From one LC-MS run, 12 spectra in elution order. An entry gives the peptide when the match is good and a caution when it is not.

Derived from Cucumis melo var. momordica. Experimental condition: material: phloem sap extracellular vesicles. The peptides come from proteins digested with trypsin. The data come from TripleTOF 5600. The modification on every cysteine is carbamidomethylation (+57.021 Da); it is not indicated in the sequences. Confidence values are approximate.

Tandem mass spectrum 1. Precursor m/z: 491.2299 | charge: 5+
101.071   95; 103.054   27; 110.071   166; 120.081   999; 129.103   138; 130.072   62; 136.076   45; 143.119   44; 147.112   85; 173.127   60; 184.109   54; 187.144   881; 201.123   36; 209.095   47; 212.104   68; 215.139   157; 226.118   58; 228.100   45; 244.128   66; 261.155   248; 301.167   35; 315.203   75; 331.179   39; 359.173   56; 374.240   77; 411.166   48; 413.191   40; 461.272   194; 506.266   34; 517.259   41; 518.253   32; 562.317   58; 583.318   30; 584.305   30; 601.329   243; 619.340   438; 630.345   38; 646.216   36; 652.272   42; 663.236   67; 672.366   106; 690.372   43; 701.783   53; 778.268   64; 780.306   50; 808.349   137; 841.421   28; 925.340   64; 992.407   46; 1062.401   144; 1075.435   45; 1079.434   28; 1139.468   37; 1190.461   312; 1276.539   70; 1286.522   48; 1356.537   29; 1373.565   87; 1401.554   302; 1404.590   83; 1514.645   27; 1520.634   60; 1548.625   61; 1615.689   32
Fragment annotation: 147.112: y1, 261.155: y2, 374.240: y3, 461.272: y4, 562.317: y5, 619.340: y6, 690.372: y7, 215.139: b2, 992.407: b9, 1139.468: b10, 1276.539: b11, 1404.590: b12, 1615.689: b14, 808.349: b14²⁺, 129.103: y1-H2O, 244.128: y2-NH3, 601.329: y6-H2O, 301.167: y6-H2O²⁺, 672.366: y7-H2O, 187.144: a2, 173.127: int. SI-CO, 184.109: int. PN-CO, 201.123: int. SI, 212.104: int. PN, 226.118: int. QP, 359.173: int. PNF, 413.191: int. FHQ, 101.071: imm(Q), 110.071: imm(H), 120.081: imm(F)
Ranked matches:
1. TLDSAHHDDFHQPNFAGTSINK (confidence 0.99)
Molecular formula: C106H154N32O36; Bonds covered: 13 of 21; Order taken from the database: T1-L2, D3-D9, P13-N14
Another precursor seems to contribute: LLHYEGQISDPAK (3+, m/z 490.92): 315.203: y3, 517.259: y5, 630.345: y6, 841.421: b7

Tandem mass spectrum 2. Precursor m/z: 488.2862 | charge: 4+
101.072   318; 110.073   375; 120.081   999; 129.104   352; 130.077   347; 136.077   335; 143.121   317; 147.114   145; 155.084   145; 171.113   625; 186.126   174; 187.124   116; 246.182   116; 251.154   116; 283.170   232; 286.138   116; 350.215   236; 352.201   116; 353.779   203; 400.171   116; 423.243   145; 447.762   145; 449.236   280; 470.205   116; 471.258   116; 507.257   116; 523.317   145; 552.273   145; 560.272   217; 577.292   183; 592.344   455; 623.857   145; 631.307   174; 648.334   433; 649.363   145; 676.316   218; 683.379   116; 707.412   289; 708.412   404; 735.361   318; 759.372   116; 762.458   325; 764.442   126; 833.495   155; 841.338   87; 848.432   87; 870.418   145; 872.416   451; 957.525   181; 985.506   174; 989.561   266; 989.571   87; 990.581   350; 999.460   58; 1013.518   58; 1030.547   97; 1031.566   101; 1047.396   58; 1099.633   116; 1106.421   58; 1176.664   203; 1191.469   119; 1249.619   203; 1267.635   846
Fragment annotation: 147.114: y1, 523.317: y4, 707.412: y6, 989.571: y9, 251.154: b2, 350.215: b3, 592.344: b5, 762.458: b7, 833.495: b8, 129.104: y1-H2O, 1099.633: y10-H2O, 101.072: imm(Q), 110.073: imm(H), 120.081: imm(F)
Ranked matches:
1. LHVIELGAQPGKPSFTKK (confidence 0.98)
Molecular formula: C90H148N24O24; Bonds covered: 9 of 17; Order taken from the database: L1-H2, I4-E5, L6-G7, P10-K12, P13-S14, F15-K17

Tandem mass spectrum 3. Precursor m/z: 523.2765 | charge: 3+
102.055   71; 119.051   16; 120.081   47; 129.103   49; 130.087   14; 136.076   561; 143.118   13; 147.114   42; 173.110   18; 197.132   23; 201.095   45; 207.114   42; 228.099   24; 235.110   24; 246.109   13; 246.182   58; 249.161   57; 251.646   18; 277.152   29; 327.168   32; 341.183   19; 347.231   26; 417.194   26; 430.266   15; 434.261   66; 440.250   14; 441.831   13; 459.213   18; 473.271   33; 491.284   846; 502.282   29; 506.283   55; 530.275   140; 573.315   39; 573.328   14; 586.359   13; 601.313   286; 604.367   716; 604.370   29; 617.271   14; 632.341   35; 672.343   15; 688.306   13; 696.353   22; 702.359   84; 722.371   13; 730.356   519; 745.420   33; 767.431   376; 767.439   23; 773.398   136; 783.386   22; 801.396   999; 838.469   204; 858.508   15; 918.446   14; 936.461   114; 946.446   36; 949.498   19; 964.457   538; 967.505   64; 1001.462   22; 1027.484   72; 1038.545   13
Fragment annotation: 147.114: y1, 246.182: y2, 347.231: y3, 434.261: y4, 491.284: y5, 604.367: y6, 767.431: y7, 838.469: y8, 967.505: y9, 1038.545: y10, 417.194: b3, 530.275: b4, 601.313: b5, 730.356: b6, 801.396: b7, 964.457: b8, 129.103: y1-H2O, 130.087: y1-NH3, 473.271: y5-H2O, 586.359: y6-H2O, 949.498: y9-H2O, 783.386: b7-H2O, 946.446: b8-H2O, 702.359: b13-H2O²⁺, 502.282: a4, 573.315: a5, 773.398: a7, 936.461: a8, 207.114: int. AY-CO, 228.099: int. GST-H2O, 235.110: int. AY, 246.109: int. GST, 102.055: imm(E), 136.076: imm(Y)
Ranked matches:
1. MREIAEAYLGSTVK (confidence 0.99)
Molecular formula: C68H114N18O22S; Bonds covered: 11 of 13; Order taken from the database: M1-E3

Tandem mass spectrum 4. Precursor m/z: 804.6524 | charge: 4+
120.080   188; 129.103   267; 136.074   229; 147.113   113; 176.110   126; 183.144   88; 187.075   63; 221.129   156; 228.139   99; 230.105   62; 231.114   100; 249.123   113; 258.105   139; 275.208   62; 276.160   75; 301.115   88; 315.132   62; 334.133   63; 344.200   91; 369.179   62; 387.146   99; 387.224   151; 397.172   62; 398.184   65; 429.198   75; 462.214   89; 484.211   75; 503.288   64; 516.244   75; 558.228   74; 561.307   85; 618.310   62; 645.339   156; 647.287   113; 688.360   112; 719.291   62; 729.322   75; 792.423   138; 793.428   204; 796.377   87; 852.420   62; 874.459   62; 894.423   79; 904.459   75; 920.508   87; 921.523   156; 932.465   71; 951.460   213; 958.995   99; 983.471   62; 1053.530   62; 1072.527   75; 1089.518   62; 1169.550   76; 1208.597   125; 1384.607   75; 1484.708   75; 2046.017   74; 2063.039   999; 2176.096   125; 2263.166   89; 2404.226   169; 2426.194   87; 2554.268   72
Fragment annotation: 147.113: y1, 275.208: y2, 894.423: y8, 951.460: y9, 2063.039: y19, 688.360: y19³⁺, 2176.096: y20, 2263.166: y21, 2426.194: y22, 2554.268: y23, 249.123: b2, 129.103: y1-H2O, 2046.017: y19-NH3, 231.114: b2-H2O, 344.200: b3-H2O, 516.244: b5-NH3, 221.129: a2, 1072.527: p³⁺, 301.115: int. NGE, 315.132: int. GEQ, 120.080: imm(F), 136.074: imm(Y)
Ranked matches:
1. FTLNGEQYSLPVNRPPNSLHGGNEGFDKK (confidence 0.90)
Molecular formula: C142H215N41O45; Bonds covered: 10 of 28; Order taken from the database: F1-T2, L3-E6, P11-H20, G22-D27

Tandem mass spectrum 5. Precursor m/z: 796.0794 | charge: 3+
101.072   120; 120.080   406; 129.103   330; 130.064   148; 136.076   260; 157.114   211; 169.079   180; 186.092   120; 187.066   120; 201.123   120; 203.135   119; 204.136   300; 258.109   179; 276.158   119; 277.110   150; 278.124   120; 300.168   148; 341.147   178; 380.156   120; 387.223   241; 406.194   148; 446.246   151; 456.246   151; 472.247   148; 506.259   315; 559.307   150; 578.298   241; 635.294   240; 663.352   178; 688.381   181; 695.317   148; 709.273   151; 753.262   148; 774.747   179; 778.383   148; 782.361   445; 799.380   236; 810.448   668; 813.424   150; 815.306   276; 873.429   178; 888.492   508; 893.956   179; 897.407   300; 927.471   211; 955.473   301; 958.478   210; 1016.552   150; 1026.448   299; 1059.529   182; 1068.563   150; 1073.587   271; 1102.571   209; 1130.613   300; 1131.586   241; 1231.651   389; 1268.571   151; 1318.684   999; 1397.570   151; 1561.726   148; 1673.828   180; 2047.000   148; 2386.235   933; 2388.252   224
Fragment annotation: 204.136: y2, 688.381: y6, 888.492: y8, 1016.552: y10, 1073.587: y11, 1130.613: y12, 1231.651: y13, 1318.684: y14, 456.246: b5, 955.473: b9, 1068.563: b10, 578.298: b11²⁺, 129.103: a2, 927.471: a9, 774.747: p-CH4SO³⁺, 2386.235: p
Ranked matches:
1. VGLADKM(ox)SHISTGGGASLELLEGK (confidence 0.90)
Molecular formula: C101H172N28O36S; Bonds covered: 10 of 23; Order taken from the database: V1-D5, K6-H9, G15-A16, S17-L18, E19-E22, G23-K24

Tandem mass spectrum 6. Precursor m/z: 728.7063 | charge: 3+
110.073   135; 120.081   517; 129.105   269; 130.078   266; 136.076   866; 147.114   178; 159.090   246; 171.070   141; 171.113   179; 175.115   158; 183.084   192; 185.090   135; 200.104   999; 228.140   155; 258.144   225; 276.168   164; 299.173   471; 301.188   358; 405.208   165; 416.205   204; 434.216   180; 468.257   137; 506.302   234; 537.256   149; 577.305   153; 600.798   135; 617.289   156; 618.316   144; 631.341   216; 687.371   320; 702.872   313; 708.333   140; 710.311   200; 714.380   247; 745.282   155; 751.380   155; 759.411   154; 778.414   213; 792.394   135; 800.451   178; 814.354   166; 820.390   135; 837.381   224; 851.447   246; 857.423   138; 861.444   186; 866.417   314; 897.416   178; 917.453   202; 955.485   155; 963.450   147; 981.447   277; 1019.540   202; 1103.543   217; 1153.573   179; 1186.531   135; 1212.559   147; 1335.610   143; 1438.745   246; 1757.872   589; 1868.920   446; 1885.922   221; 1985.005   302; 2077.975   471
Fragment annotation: 147.114: y1, 631.341: y5, 778.414: y6, 1019.540: y8, 1757.872: y15, 1885.922: y16, 1985.005: y17, 200.104: b2, 299.173: b3, 955.485: b17²⁺, 258.144: y2-NH3, 1868.920: y16-NH3, 897.416: b9-H2O, 110.073: imm(H), 120.081: imm(F)
Ranked matches:
1. AQVQGSTQDHLQIFNIEQK (confidence 0.90)
Molecular formula: C94H150N28O32; Bonds covered: 8 of 18; Order taken from the database: A1-Q2, G5-L11, Q12-I13, N15-E17

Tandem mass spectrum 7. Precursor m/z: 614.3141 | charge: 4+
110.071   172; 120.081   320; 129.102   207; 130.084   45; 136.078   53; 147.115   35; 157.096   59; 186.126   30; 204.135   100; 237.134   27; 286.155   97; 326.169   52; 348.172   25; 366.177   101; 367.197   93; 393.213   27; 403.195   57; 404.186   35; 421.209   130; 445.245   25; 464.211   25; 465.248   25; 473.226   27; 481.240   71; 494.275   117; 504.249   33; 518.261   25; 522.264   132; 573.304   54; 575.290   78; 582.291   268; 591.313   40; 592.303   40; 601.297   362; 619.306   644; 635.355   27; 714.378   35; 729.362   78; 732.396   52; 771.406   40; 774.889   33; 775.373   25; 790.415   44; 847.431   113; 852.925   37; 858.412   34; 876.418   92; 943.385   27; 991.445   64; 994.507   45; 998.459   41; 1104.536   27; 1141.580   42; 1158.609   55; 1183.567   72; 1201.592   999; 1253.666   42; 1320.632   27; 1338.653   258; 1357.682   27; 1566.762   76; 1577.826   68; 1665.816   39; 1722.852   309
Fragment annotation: 147.115: y1, 204.135: y2, 367.197: y3, 481.240: y4, 582.291: y5, 729.362: y6, 876.418: y7, 991.445: y8, 1104.536: y9, 1201.592: y10, 601.297: y10²⁺, 1338.653: y11, 1566.762: y13, 1665.816: y14, 1722.852: y15, 421.209: b3, 518.261: b4, 619.306: b5, 732.396: b6, 1253.666: b11, 129.102: y1-H2O, 130.084: y1-NH3, 186.126: y2-H2O, 464.211: y4-NH3, 858.412: y7-H2O, 1183.567: y10-H2O, 592.303: y10-H2O²⁺, 1320.632: y11-H2O, 774.889: y13-H2O²⁺, 775.373: y13-NH3²⁺, 852.925: y15-H2O²⁺, 403.195: b3-H2O, 404.186: b3-NH3, 714.378: b6-H2O, 771.406: b7-H2O, 393.213: a3, 591.313: a5, 157.096: int. GV, 237.134: int. VH, 326.169: int. PLD, 366.177: int. EVH, 465.248: int. VEVH, 110.071: imm(H), 120.081: imm(F), 136.078: imm(Y)
Ranked matches:
1. KYEPTIGVEVHPLDFFTNYGK (confidence 0.99)
Molecular formula: C116H168N26O33; Bonds covered: 17 of 20; Order taken from the database: K1-E3, E9-V10

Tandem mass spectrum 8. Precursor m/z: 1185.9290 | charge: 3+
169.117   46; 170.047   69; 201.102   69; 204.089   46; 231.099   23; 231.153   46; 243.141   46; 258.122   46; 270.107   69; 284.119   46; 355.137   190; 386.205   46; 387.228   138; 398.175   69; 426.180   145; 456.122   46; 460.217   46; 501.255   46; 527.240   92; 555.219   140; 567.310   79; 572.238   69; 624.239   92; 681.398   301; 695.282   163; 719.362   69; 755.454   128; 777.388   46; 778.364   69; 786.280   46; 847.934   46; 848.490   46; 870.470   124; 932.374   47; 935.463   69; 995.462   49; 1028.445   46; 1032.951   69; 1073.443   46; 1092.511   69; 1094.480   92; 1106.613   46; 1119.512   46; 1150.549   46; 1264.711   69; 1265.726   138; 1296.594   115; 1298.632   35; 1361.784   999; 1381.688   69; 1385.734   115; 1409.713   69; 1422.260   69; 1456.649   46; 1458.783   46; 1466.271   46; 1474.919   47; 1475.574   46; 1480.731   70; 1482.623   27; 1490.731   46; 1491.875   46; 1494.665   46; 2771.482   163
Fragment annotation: 755.454: y7, 870.470: y8, 1361.784: y13, 681.398: y13²⁺, 1385.734: y27²⁺, 355.137: b3, 426.180: b4, 555.219: b5, 786.280: b7, 1482.623: b13, 1032.951: b20-NH3²⁺, 258.122: int. WA
Ranked matches:
1. (pyro)-QGWAECAPYDAIHVGAAATEIPPALIDQLKPGGR (confidence 0.60)

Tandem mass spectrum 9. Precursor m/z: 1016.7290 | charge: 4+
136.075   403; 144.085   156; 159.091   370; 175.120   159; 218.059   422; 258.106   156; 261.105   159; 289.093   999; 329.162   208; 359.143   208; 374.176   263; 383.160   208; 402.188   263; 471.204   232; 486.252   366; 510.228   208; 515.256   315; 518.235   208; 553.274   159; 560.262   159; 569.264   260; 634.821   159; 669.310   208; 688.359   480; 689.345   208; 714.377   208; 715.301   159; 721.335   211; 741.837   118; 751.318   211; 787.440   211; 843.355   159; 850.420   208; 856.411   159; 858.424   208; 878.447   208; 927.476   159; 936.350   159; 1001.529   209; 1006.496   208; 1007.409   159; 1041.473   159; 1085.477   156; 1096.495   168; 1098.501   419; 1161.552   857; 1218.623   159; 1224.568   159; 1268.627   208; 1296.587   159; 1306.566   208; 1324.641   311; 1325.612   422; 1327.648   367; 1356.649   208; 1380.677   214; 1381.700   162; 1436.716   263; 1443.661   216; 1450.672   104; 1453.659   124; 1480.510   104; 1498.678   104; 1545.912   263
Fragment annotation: 688.359: y6, 787.440: y7, 1001.529: y9, 1161.552: y10, 1324.641: y11, 1453.659: y12, 218.059: b2, 289.093: b3, 402.188: b4, 515.256: b5, 856.411: b16²⁺, 927.476: b18²⁺, 669.310: b12-H2O²⁺, 1443.661: b27-NH3²⁺, 261.105: a3, 136.075: imm(Y)
Ranked matches:
1. CGALLLCDMAHISGLVAAQEAANPFEYCDVVTTTTHK (confidence 0.90)
Molecular formula: C174H275N47O57S4; Bonds covered: 12 of 36; Order taken from the database: C1-G2, L6-V16, Q19-F25, D29-V30, T32-K37

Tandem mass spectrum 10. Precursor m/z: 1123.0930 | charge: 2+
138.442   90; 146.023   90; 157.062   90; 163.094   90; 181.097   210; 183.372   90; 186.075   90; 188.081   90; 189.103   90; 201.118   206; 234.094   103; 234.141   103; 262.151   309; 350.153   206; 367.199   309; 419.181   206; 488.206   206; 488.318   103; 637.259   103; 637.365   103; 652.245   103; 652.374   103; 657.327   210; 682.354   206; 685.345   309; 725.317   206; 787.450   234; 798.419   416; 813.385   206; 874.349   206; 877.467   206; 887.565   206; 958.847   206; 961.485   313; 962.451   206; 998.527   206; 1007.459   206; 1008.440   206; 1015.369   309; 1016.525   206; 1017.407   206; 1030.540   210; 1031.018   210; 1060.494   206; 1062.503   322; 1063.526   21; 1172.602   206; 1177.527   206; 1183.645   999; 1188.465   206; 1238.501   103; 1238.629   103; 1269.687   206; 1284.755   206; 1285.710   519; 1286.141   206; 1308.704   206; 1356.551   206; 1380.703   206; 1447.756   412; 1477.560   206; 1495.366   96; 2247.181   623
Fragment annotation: 488.318: y4, 1183.645: y11, 1447.756: y13, 798.419: b7, 961.485: b8, 367.199: b4-H2O
Ranked matches:
1. VSPTYHLYTPAEVEAVISRL (confidence 0.60)

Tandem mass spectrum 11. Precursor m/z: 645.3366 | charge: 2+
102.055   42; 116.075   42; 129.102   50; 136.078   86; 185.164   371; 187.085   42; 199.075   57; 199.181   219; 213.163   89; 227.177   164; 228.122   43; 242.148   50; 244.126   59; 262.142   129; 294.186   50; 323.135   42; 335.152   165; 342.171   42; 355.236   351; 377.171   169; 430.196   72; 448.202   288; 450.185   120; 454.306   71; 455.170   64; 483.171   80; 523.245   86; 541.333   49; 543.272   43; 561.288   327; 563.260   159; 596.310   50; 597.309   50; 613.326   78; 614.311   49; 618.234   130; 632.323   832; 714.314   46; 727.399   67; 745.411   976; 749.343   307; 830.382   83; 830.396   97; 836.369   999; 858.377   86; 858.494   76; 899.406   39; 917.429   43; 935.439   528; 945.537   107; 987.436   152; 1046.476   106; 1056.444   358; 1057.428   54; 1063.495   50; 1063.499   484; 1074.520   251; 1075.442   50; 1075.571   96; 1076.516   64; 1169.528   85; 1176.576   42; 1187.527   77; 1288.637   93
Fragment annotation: 262.142: y2, 448.202: y4, 561.288: y5, 1063.499: y9, 1176.576: y10, 227.177: b2, 129.102: y1-H2O, 244.126: y2-H2O, 430.196: y4-H2O, 543.272: y5-H2O, 917.429: y8-NH3, 1046.476: y9-NH3, 523.245: y9-H2O²⁺, 199.181: a2, 102.055: imm(E)
Ranked matches:
1. LIEEIMIGEDK (confidence 0.85)
Molecular formula: C56H96N12O20S; Bonds covered: 5 of 10; Order taken from the database: E3-M6, G8-E9, D10-K11

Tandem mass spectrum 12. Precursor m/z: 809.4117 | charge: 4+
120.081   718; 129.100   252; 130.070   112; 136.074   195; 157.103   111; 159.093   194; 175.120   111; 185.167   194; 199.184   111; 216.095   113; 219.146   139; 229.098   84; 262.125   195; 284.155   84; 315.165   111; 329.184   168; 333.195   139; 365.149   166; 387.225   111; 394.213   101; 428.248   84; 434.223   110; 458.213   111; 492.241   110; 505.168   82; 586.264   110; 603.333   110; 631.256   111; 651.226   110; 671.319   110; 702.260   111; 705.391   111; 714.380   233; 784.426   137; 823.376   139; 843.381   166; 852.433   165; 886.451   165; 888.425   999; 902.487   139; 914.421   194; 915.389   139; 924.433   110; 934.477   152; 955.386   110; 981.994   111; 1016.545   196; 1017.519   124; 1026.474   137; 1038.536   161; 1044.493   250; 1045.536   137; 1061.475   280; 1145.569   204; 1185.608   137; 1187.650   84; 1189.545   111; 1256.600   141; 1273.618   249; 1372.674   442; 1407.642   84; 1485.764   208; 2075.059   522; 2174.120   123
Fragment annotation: 175.120: y1, 434.223: y3, 888.425: y7, 1145.569: y9, 1273.618: y10, 1372.674: y11, 1485.764: y12, 2075.059: y18, 2174.120: y19, 843.381: b9, 914.421: b10, 1061.475: b11, 1256.600: b14-H2O, 185.167: a2, 329.184: int. LSQ, 428.248: int. SQLV, 120.081: imm(F)
Ranked matches:
1. LVDTNGAGDAFVGGFLSQLVQEKPIEDCVR (confidence 0.90)
Molecular formula: C141H224N38O47S; Bonds covered: 11 of 29; Order taken from the database: L1-D9, G13-Q18, E22-K23, P24-D27, C28-V29